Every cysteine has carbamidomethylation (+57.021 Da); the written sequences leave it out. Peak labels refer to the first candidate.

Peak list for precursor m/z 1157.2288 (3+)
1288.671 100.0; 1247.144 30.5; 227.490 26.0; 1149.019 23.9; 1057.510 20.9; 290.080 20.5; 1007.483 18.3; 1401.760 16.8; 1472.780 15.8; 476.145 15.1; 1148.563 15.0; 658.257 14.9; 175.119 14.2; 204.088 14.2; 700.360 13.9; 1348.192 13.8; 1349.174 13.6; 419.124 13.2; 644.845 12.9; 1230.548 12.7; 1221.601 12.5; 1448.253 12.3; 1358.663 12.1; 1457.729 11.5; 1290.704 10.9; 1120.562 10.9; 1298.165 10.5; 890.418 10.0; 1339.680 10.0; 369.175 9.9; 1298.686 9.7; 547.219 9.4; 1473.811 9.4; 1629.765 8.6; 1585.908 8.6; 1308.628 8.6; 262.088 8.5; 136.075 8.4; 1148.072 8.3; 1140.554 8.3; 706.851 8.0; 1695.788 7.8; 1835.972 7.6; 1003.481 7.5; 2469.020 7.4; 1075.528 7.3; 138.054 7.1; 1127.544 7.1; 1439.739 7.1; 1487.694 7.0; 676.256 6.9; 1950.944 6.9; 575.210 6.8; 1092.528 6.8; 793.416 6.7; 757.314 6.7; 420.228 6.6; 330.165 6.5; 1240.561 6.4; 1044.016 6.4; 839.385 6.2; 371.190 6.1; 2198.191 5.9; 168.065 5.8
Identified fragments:
175.119 y1
1007.483 y8
1288.671 y11
644.845 y11^2+
1401.760 y12
1472.780 y13
1585.908 y14
1835.972 y16
1247.144 y23^2+
1348.192 y25^2+
1448.253 y27^2+
290.080 b2
419.124 b3
476.145 b4
575.210 b5
676.256 b6
1339.680 y25-NH3^2+
1439.739 y27-NH3^2+
658.257 b6-H2O
757.314 b7-H2O
262.088 a2
547.219 a5
136.075 Y immonium
Peptide candidates: {"CEEGVTVTTPSLSGTDSYLALPALTNTHHELR": "strong, 90%"}
Modifications: only the fixed ones | Elemental formula: C148H237N41O53S | Calculated monoisotopic mass: 3468.6831 Da | Explained intensity: 48% | Backbone bonds with an ion: 14 of 31 | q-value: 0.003 | Precursor neutral mass: 3468.665 Da | Order not fixed by the main ion series: C1-E2, P10-D16, S17-Y18, P22-L24, T25-L31

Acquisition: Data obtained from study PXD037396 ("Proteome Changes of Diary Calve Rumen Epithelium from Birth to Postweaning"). Sample origin: Bos taurus. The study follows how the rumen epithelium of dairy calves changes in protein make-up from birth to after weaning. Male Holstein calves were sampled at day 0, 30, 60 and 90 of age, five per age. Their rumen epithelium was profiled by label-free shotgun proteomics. Sample conditions: strain: Holstein; material: rumen epithelium. The digestion used trypsin. Instrument: Q Exactive HF, HCD.